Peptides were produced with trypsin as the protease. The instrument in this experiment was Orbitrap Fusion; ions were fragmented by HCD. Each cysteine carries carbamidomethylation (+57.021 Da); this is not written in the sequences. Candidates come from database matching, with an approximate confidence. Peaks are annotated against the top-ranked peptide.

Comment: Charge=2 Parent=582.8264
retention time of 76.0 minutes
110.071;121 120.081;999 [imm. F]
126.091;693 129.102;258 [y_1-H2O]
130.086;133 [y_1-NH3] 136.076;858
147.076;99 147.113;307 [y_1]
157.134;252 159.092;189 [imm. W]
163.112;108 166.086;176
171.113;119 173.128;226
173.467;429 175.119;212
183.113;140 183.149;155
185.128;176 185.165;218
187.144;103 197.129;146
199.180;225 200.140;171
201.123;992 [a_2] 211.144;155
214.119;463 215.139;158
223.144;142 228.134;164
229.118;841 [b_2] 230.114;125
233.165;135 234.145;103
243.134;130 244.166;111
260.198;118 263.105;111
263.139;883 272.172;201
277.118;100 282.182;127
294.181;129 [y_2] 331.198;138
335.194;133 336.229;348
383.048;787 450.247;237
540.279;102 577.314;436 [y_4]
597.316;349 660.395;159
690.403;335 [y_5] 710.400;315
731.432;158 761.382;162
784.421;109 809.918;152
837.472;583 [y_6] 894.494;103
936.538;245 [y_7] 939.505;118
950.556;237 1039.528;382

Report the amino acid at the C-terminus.
That is lysine (K).

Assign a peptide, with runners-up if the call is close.
VEVFLPWFK (confidence 99%)

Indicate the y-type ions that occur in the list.
y1, y2, y4, y5, y6 and y7.

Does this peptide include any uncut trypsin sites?
No.

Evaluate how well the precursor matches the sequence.
theoretical_mz=582.8262; error=+0.3 ppm.

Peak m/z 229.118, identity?
The signal at m/z 229.118 corresponds to b_2, namely the first 2 residues (VE), charge 1+.